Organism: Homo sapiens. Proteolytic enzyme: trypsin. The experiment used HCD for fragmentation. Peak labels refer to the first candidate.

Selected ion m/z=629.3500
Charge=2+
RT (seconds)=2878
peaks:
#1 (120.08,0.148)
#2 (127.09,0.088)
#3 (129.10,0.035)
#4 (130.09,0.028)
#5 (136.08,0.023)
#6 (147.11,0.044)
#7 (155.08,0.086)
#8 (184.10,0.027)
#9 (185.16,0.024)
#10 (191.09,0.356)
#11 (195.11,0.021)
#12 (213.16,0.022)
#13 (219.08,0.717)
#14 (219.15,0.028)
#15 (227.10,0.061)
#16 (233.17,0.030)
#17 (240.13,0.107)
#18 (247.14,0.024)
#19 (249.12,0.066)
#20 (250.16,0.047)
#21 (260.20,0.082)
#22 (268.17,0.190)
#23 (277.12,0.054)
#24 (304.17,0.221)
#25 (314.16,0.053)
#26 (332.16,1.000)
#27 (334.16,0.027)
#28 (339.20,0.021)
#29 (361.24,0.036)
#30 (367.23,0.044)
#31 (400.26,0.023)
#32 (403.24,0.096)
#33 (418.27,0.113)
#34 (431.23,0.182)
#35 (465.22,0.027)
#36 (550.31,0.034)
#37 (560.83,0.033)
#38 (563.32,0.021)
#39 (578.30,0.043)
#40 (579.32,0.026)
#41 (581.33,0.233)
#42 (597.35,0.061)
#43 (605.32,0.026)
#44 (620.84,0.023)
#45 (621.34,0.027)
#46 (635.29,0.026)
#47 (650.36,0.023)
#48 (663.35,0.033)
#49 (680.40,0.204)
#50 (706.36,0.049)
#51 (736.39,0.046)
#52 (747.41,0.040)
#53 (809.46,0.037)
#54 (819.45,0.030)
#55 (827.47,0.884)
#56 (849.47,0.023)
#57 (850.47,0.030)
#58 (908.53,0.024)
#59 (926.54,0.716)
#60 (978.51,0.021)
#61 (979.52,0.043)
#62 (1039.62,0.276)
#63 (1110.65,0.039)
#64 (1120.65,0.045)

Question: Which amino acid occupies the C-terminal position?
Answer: K = lysine.

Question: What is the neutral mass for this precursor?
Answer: Result 1256.685 Da; calc: (m/z − 1.00728) × 2.

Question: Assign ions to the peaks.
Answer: 332.16 b3; 827.47 y7; 219.08 b2; 926.54 y8; 191.09 a2; 1039.62 y9; 581.33 y5; 304.17 a3; 680.40 y6; 268.17 b3-CH4SO; 431.23 b4; 120.08 immonium F; 418.27 y4; 403.24 a4; 155.08 b2-CH4SO; 260.20 y2; 597.35 precursor-CH4SO 2+; 314.16 b3-H2O; 147.11 y1; 367.23 b4-CH4SO; 578.30 b5; 1110.65 y10; 809.46 y7-H2O; 361.24 y3; 129.10 y1-H2O; 550.31 a5; 130.09 y1-NH3; 219.15 int. VF-CO; 621.34 precursor-NH3 2+ 13C; 185.16 int. LV-CO; 247.14 int. VF; 908.53 y8-H2O; 400.26 y4-H2O; 136.08 immonium Y; 620.84 precursor-NH3 2+; 213.16 int. LV; 563.32 y5-H2O

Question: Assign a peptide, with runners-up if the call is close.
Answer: {"M[+15.9949]ALVFVYGTLK": "99%"}

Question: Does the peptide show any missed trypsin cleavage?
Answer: Zero.